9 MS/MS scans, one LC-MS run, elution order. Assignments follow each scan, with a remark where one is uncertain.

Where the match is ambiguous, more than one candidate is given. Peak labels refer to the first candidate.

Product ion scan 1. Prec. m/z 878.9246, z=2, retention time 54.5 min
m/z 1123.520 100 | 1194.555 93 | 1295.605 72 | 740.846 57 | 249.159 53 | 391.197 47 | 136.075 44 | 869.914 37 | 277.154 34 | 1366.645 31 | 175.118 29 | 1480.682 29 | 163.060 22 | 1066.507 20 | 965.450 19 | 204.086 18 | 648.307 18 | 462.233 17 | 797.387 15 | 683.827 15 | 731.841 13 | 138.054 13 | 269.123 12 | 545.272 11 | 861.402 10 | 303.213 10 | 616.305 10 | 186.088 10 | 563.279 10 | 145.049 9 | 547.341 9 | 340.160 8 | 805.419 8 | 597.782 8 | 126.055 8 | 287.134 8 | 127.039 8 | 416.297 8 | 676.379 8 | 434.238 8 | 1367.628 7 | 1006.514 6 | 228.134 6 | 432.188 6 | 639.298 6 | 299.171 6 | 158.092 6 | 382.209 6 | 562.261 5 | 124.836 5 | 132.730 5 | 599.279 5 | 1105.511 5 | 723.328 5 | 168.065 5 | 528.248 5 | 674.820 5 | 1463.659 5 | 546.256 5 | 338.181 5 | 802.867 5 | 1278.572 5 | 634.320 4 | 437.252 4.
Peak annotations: {"y_1 +R": 175.118, "y_2 +K": 303.213, "y_3 +L": 416.297, "y_4 +M": 547.341, "y_5 +E": 676.379, "y_6 +E": 805.419, "y_7 +C(cam)": 965.450, "y_8 +T": 1066.507, "y_9 +G": 1123.520, "y_9²⁺": 562.261, "y_10 +A": 1194.555, "y_10²⁺": 597.782, "y_11 +T": 1295.605, "y_11²⁺": 648.307, "y_12 +A": 1366.645, "y_12²⁺": 683.827, "y_13 +N": 1480.682, "y_13²⁺": 740.846, "y_14²⁺ +L": 797.387, "b_2 +YL": 277.154, "b_3 +N": 391.197, "b_4 +A": 462.233, "b_5 +T": 563.279, "b_6 +A": 634.320, "y_1-NH3": 158.092, "y_9-H2O": 1105.511, "y_11-NH3": 1278.572, "y_11-H2O²⁺": 639.298, "y_12-H2O²⁺": 674.820, "y_13-NH3": 1463.659, "y_13-H2O²⁺": 731.841, "b_5-H2O": 545.272, "b_5-NH3": 546.256, "b_6-H2O": 616.305, "a_2": 249.159, "a_4": 434.238, "p-H2O²⁺": 869.914, "int(NA)": 186.088, "int(LN)": 228.134, "int(NAT-H2O)": 269.123, "int(NAT)": 287.134, "int(LNA)": 299.171, "Imm-Y": 136.075}
Top candidate: YLNATAGTC(cam)EEMLKR (very high, 99%)
Theoretical neutral mass: 1755.8284 Da
Cleavages seen: 14 of 14
Protein: Ribulose bisphosphate carboxylase large chain (rbcL, P06292)
Species: Marchantia polymorpha
Neutral mass: 1755.835 Da

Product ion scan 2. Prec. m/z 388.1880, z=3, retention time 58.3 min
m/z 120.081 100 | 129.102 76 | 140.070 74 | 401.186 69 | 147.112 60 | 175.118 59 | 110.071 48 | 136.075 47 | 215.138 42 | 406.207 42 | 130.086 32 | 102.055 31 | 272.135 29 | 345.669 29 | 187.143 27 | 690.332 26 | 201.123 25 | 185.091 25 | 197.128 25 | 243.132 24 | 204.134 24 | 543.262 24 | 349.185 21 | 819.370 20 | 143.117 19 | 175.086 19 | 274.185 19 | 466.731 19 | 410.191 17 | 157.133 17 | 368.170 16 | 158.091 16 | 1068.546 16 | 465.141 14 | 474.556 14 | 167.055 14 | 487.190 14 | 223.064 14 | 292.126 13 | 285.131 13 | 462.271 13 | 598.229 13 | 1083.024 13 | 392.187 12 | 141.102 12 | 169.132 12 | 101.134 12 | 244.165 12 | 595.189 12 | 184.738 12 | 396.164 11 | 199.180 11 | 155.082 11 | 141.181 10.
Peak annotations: {"y_1 +K": 147.112, "y_2 +G": 204.134, "y_3 +W(ox)": 406.207, "y_4 +H": 543.262, "y_4²⁺": 272.135, "y_5 +F": 690.332, "y_5²⁺": 345.669, "y_6 +E": 819.370, "y_6²⁺": 410.191, "y_7²⁺ +L": 466.731, "y_1-H2O": 129.102, "y_1-NH3": 130.086, "y_6-H2O²⁺": 401.186, "a_1": 102.055, "int(TL-CO)": 187.143, "int(TL-H2O)": 197.128, "int(TL)": 215.138, "int(LE)": 243.132, "int(FH)": 285.131, "Imm-H": 110.071, "Imm-F": 120.081}
Top candidate: ETLEFHW(ox)GK (moderate, 75%)
Neutral mass: 1161.542 Da

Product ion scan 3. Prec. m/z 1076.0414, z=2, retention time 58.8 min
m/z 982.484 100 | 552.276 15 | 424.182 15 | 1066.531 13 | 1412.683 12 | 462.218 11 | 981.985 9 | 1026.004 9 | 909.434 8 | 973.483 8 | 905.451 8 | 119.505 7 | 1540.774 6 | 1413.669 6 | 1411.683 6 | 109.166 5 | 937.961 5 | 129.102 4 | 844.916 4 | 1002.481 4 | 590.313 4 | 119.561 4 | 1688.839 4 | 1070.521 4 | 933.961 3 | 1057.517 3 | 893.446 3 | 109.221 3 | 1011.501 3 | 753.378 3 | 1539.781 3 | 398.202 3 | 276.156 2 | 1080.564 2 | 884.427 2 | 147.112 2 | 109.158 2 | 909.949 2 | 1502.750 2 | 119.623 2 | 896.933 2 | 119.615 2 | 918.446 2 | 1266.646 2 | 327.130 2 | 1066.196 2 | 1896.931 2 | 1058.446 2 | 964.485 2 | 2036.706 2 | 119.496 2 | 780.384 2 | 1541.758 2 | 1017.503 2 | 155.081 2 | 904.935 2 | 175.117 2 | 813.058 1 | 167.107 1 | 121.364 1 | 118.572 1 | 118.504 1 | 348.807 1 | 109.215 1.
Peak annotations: {"y_1 +K": 147.112, "y_2 +E": 276.156, "y_4 +GE": 462.218, "y_5 +K": 590.313, "y_6 +Y": 753.378, "y_7 +M": 884.427, "y_9 +SV": 1070.521, "y_12 +PMI": 1411.683, "y_13 +K": 1539.781, "y_16²⁺ +PGD": 904.935, "y_18²⁺ +PG": 981.985, "b_15²⁺": 780.384, "y_1-H2O": 129.102, "y_18-NH3²⁺": 973.483, "b_15-H2O": 1541.758, "p-NH3²⁺": 1066.531, "int(GPGD)": 327.130, "int(PGDK)": 398.202, "int(PGPGD)": 424.182, "int(PGPGDK)": 552.276, "y_18²⁺ 13C": 982.484, "y_12 13C": 1412.683, "y_13 13C": 1540.774}
Top candidate: VSPGPGDKPMISVMYKGEEK isolated at M+2 (very high, 99%)
Theoretical neutral mass: 2148.0595 Da
Cleavages seen: 11 of 19
Protein: Uncharacterized protein (AXG93_3506s1130, A0A176VKF2)
Species: Marchantia polymorpha
Neutral mass: 2150.068 Da (M+2 peak)

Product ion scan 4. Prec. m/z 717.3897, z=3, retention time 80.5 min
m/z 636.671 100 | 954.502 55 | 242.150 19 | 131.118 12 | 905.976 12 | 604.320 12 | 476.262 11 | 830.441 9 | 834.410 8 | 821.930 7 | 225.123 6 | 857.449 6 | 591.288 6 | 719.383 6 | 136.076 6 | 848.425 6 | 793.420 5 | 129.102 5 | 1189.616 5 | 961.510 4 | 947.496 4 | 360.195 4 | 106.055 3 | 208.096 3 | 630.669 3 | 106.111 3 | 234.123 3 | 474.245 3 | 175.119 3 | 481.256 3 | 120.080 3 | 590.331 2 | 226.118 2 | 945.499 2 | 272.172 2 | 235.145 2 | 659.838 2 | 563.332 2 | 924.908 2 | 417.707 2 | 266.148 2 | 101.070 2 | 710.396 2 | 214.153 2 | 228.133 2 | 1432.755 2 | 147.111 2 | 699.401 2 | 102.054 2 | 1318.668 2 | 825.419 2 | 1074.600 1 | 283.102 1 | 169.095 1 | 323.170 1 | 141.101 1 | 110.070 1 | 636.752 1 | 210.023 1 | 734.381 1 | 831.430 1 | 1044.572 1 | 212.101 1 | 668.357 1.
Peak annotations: {"y_1 +R": 175.119, "y_2 +P": 272.172, "y_4 +GF": 476.262, "y_5 +D": 591.288, "y_6 +K": 719.383, "y_6²⁺": 360.195, "y_7 +D": 834.410, "y_7²⁺": 417.707, "y_8 +L": 947.496, "y_12": 1318.668, "y_12²⁺": 659.838, "y_15²⁺ +PGL": 793.420, "y_16²⁺ +G": 821.930, "y_17²⁺ +A": 857.449, "y_18²⁺ +P": 905.976, "y_18³⁺": 604.320, "y_19²⁺ +P": 954.502, "y_19³⁺": 636.671, "b_2 +LQ": 242.150, "y_19-H2O²⁺": 945.499, "b_2-NH3": 225.123, "a_2": 214.153, "int(PA-CO)": 141.101, "int(PA)": 169.095, "int(GPG)": 212.101, "int(QP)": 226.118, "int(NL)": 228.133, "int(PPA)": 266.148, "int(QPP)": 323.170, "Imm-Q": 101.070, "Imm-F": 120.080}
Top candidate: LQPPAGPGLSGNLLDKDGFPR isolated at M+1 (high, 90%)
Theoretical neutral mass: 2148.1328 Da
Cleavages seen: 13 of 20
Neutral mass: 2149.147 Da (M+1 peak)

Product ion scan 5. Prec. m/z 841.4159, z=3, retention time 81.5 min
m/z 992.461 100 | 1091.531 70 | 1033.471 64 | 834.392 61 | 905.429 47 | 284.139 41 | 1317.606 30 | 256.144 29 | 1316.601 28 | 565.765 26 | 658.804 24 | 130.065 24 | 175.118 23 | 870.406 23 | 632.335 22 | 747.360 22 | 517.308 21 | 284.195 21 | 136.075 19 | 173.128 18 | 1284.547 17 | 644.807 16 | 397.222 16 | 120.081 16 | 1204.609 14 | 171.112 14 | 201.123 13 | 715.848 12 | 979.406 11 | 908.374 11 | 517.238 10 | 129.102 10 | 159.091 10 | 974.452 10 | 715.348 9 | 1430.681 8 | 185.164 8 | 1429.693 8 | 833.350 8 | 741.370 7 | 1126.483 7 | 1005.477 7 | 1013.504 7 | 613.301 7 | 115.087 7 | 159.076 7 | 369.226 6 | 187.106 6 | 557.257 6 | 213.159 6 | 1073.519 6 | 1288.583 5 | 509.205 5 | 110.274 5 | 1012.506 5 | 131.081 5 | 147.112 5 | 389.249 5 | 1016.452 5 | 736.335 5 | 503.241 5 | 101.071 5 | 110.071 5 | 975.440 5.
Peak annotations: {"y_1 +R": 175.118, "y_3 +TI": 389.249, "y_4 +Q": 517.308, "y_5 +D": 632.335, "y_6 +D": 747.360, "y_7 +S": 834.392, "y_8 +A": 905.429, "y_9 +S": 992.461, "y_10 +V": 1091.531, "y_11 +I": 1204.609, "b_2 +TV": 201.123, "b_5 +QFH": 613.301, "b_6 +Q": 741.370, "b_7 +E": 870.406, "b_8 +Y": 1033.471, "b_8²⁺": 517.238, "b_9²⁺ +P": 565.765, "b_10 +W": 1316.601, "b_10²⁺": 658.804, "b_11 +I": 1429.693, "b_11²⁺": 715.348, "y_9-H2O": 974.452, "y_9-NH3": 975.440, "y_10-H2O": 1073.519, "b_8-NH3": 1016.452, "b_9-NH3²⁺": 557.257, "a_2": 173.128, "a_8": 1005.477, "int(SA-CO)": 131.081, "int(SA)": 159.076, "int(IV-CO)": 185.164, "int(VS)": 187.106, "int(IV)": 213.159, "int(PW-CO)": 256.144, "int(PW)": 284.139, "int(PWI)": 397.222, "Imm-Q": 101.071, "Imm-H": 110.071, "Imm-F": 120.081, "Imm-Y": 136.075, "Imm-W": 159.091, "b_11²⁺ 13C": 715.848, "b_10 13C": 1317.606}
Top candidate: TVQFHQEYPWIVSASDDQTIR isolated at M+2 (very high, 99%)
Theoretical neutral mass: 2519.2081 Da
Cleavages seen: 16 of 20
Neutral mass: 2521.226 Da (M+2 peak)

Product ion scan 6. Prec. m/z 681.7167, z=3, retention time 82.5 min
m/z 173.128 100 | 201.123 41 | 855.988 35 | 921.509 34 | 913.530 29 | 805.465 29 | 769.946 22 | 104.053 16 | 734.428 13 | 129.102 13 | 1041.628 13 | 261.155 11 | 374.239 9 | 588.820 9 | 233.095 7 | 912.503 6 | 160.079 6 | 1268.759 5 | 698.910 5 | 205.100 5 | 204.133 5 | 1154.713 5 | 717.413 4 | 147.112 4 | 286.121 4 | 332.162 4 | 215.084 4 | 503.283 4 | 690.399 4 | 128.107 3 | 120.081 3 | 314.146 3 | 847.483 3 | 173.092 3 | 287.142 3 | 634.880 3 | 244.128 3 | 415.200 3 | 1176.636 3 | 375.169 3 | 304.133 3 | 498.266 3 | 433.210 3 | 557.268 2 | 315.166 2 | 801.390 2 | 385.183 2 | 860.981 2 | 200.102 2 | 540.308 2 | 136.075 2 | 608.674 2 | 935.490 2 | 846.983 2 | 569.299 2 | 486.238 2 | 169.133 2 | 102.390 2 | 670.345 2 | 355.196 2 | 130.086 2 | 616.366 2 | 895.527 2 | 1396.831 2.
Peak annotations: {"y_1 +K": 147.112, "y_2 +G": 204.133, "y_3 +G": 261.155, "y_4 +L": 374.239, "y_5 +E": 503.283, "y_6 +L": 616.366, "y_7 +T": 717.413, "y_9 +PV": 913.530, "y_10 +K": 1041.628, "y_11 +I": 1154.713, "y_12 +N": 1268.759, "y_12²⁺": 634.880, "y_13²⁺ +Q": 698.910, "y_14²⁺ +A": 734.428, "y_15²⁺ +A": 769.946, "y_16²⁺ +A": 805.465, "y_17²⁺ +T": 855.988, "y_18²⁺ +M": 921.509, "b_2 +SI": 201.123, "b_3 +M": 332.162, "b_4 +T": 433.210, "y_1-H2O": 129.102, "y_1-NH3": 130.086, "y_3-NH3": 244.128, "y_9-H2O": 895.527, "y_13-NH3²⁺": 690.399, "y_17-H2O²⁺": 846.983, "y_17-NH3²⁺": 847.483, "y_18-H2O²⁺": 912.503, "b_4-H2O": 415.200, "b_5-H2O": 486.238, "b_6-H2O": 557.268, "a_2": 173.128, "int(TA)": 173.092, "int(AQ)": 200.102, "int(MT-CO)": 205.100, "int(MT-H2O)": 215.084, "int(MT)": 233.095, "int(MTA-H2O)": 286.121, "int(MTA)": 304.133, "int(AQN)": 314.146, "int(TAAA)": 315.166, "int(MTAA)": 375.169, "int(AAQN)": 385.183, "Imm-M": 104.053}
Top candidate: SIMTAAAQNIKPVTLELGGK isolated at M+1 (very high, 99%)
Theoretical neutral mass: 2041.1242 Da
Cleavages seen: 17 of 19
Protein: Aldehyde dehydrogenase domain-containing protein (Mp_3g17400, A0AAF6B1U3)
Species: Marchantia polymorpha
Neutral mass: 2042.128 Da (M+1 peak)

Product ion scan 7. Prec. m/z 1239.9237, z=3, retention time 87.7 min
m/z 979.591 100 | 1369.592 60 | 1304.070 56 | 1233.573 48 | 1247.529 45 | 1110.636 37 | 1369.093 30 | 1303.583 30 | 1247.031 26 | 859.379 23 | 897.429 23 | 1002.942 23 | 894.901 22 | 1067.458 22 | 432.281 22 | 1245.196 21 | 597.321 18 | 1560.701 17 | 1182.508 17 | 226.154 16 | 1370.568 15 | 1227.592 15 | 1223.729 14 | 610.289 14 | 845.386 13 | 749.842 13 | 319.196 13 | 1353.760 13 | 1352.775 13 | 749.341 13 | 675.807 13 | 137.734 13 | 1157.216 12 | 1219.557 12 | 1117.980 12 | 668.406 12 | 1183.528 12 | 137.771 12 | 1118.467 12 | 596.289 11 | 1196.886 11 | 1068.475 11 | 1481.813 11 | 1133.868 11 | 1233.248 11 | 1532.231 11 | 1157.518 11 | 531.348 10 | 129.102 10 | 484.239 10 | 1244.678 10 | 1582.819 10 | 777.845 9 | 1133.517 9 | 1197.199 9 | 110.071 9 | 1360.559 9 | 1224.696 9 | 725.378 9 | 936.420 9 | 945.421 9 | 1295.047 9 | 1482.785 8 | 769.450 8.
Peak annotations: {"y_3 +ATK": 319.196, "y_4 +L": 432.281, "y_5 +V": 531.348, "y_6 +H": 668.406, "y_7 +T": 769.450, "y_9 +PL": 979.591, "y_10 +M": 1110.636, "y_11 +L": 1223.729, "y_12 +E": 1352.775, "y_13 +E": 1481.813, "b_2 +KP": 226.154, "b_4 +EE": 484.239, "b_5 +I": 597.321, "b_7 +GA": 725.378, "b_9 +GD": 897.429, "b_12 +QGH": 1219.557, "b_12²⁺": 610.289, "b_13²⁺ +M": 675.807, "b_14²⁺ +F": 749.341, "b_15²⁺ +G": 777.845, "b_16²⁺ +Y": 859.379, "b_17²⁺ +A": 894.901, "b_18²⁺ +T": 945.421, "b_19²⁺ +D": 1002.942, "b_20²⁺ +E": 1067.458, "b_21²⁺ +T": 1117.980, "b_22²⁺ +E": 1182.508, "b_23²⁺ +E": 1247.031, "b_24²⁺ +L": 1303.583, "b_25²⁺ +M": 1369.093, "y_1-H2O": 129.102, "b_18-H2O²⁺": 936.420, "b_24-NH3²⁺": 1295.047, "b_25-NH3²⁺": 1360.559, "p-H2O³⁺": 1233.248, "p-NH3³⁺": 1233.573, "Imm-H": 110.071, "b_14²⁺ 13C": 749.842, "b_23²⁺ 13C": 1247.529, "b_25²⁺ 13C": 1369.592}
Top candidate: KPEEIGAGDQGHMFGYATDETEELMPLTHVLATK isolated at M+2 (very high, 98%)
Theoretical neutral mass: 3714.7546 Da
Cleavages seen: 24 of 33
Protein: S-adenosylmethionine synthase (AXG93_2167s1240, A0A176W434)
Species: Marchantia polymorpha
Neutral mass: 3716.749 Da (M+2 peak)

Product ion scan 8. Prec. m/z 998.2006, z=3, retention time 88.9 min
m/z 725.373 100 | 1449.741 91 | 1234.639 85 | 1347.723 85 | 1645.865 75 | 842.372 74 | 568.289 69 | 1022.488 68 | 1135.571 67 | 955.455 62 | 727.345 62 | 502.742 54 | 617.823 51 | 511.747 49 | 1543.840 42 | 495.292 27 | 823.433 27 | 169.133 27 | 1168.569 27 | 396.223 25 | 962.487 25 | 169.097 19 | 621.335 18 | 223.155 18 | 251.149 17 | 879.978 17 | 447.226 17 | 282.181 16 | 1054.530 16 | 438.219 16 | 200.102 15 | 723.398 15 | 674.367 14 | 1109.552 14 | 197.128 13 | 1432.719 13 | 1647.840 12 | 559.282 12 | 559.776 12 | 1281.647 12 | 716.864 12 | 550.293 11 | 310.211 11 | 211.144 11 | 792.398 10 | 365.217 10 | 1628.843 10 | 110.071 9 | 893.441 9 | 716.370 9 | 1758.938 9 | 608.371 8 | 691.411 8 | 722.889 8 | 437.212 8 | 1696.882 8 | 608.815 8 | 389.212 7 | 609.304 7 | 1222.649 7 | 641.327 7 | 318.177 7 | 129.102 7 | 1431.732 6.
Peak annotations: {"y_3 +GNK": 318.177, "y_4 +A": 389.212, "y_8": 727.345, "y_9 +N(deam)": 842.372, "y_10 +I": 955.455, "y_11 +V": 1054.530, "y_12 +N": 1168.569, "y_13 +L": 1281.647, "y_13²⁺": 641.327, "y_15 +PA": 1449.741, "y_15²⁺": 725.373, "y_17 +PV": 1645.865, "y_17²⁺": 823.433, "y_18 +L": 1758.938, "y_18²⁺": 879.978, "b_2 +HI": 251.149, "b_4 +AD": 437.212, "b_5 +L": 550.293, "b_6 +A": 621.335, "b_8 +GN": 792.398, "b_9 +T": 893.441, "b_9²⁺": 447.226, "b_10 +E": 1022.488, "b_10²⁺": 511.747, "b_11 +L": 1135.571, "b_11²⁺": 568.289, "b_12 +V": 1234.639, "b_12²⁺": 617.823, "b_13 +L": 1347.723, "b_13²⁺": 674.367, "b_14²⁺ +P": 722.889, "b_15 +V": 1543.840, "y_1-H2O": 129.102, "y_15-H2O": 1431.732, "y_15-NH3": 1432.719, "y_15-H2O²⁺": 716.370, "y_15-NH3²⁺": 716.864, "y_17-NH3": 1628.843, "b_9-H2O²⁺": 438.219, "b_10-H2O²⁺": 502.742, "b_11-H2O²⁺": 559.282, "b_11-NH3²⁺": 559.776, "b_12-H2O²⁺": 608.815, "b_12-NH3²⁺": 609.304, "a_2": 223.155, "int(PA)": 169.097, "int(PV-CO)": 169.133, "int(PV)": 197.128, "int(LP)": 211.144, "int(PAL)": 282.181, "int(VLP)": 310.211, "int(PVPA)": 365.217, "int(PALN)": 396.223, "int(PALNV)": 495.292, "int(PALNVI)": 608.371, "Imm-H": 110.071}
Top candidate: HIADLAGNTELVLPVPALNVIN(deam)GGSHAGNK (very high, 99%)
Theoretical neutral mass: 2991.5778 Da
Cleavages seen: 20 of 29
Protein: phosphopyruvate hydratase (AXG93_1783s1050, A0A176VF03)
Species: Marchantia polymorpha
Neutral mass: 2991.580 Da

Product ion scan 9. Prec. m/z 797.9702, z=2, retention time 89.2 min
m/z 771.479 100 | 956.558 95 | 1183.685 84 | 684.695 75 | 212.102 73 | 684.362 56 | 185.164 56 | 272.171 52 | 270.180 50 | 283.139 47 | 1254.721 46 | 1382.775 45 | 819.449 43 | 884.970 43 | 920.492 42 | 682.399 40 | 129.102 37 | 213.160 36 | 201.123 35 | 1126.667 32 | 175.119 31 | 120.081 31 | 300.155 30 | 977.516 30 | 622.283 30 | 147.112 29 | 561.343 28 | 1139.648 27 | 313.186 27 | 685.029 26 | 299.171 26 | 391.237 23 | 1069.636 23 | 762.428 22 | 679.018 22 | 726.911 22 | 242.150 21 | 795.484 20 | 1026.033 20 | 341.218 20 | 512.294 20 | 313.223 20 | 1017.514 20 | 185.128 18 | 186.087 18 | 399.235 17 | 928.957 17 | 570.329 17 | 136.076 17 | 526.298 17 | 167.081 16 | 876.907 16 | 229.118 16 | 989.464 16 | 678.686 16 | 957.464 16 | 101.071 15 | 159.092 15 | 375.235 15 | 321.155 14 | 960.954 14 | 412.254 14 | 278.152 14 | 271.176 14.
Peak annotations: {"y_1 +K": 147.112, "y_2 +M": 278.152, "y_3 +L": 391.237, "y_5 +GL": 561.343, "y_7 +PL": 771.479, "y_9 +GQ": 956.558, "y_10 +I": 1069.636, "y_11 +G": 1126.667, "y_12 +G": 1183.685, "y_13 +A": 1254.721, "y_15 +GA": 1382.775, "b_2 +VL": 213.160, "b_3 +G": 270.180, "b_4 +A": 341.218, "b_5 +A": 412.254, "b_7 +GG": 526.298, "y_1-H2O": 129.102, "a_2": 185.164, "a_4": 313.223, "int(AGG)": 186.087, "int(LGA)": 242.150, "int(GQP)": 283.139, "int(IGQ)": 299.171, "int(LGAA)": 313.186, "Imm-Q": 101.071}
Top candidate: VLGAAGGIGQPLGLLMK (very high, 99%)
Theoretical neutral mass: 1593.9276 Da
Cleavages seen: 12 of 16
Protein: Malate dehydrogenase (AXG93_4905s1040, A0A176VHL4)
Species: Marchantia polymorpha
Neutral mass: 1593.926 Da

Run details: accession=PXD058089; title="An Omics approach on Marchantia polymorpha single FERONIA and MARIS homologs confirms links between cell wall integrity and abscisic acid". Sampled organism(s): Marchantia polymorpha. Proteolysis was carried out with trypsin. Data were collected with HCD fragmentation on Q Exactive Plus.